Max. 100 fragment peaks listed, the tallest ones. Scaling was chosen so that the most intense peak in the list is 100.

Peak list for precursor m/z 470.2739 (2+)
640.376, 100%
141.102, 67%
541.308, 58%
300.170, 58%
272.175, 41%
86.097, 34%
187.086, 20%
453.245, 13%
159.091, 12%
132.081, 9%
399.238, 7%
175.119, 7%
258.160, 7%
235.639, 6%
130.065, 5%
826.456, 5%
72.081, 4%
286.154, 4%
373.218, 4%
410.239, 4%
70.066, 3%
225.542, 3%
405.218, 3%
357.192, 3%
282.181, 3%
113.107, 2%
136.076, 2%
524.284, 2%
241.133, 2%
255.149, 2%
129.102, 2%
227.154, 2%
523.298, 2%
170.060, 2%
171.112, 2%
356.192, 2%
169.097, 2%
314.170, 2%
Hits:
1) LWVAPPTR: high
Modified residues: none
Theoretical neutral mass: 938.5338 Da
Backbone bonds with an ion: 6 of 7
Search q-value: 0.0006
Measured neutral mass: 938.533 Da
Peak identities: y6 at 640.376, int. AP-CO at 141.102, y5 at 541.308, b2 at 300.170, a2 at 272.175, Imm-L/I at 86.097, y4-NH3 at 453.245, Imm-W at 159.091, b3 at 399.238, y1 at 175.119, int. WV-CO at 258.160, y4++ at 235.639, y7 at 826.456, Imm-V at 72.081, int. WV at 286.154, y3 at 373.218, Imm-P at 70.066, y7-NH3++ at 405.218, int. WVA at 357.192, y5-NH3 at 524.284, y5-H2O at 523.298, int. VA at 171.112, y3-NH3 at 356.192, int. AP at 169.097

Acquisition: Proteolysis was carried out with trypsin. Fragmentation was carried out by HCD, with Q Exactive HF as the instrument.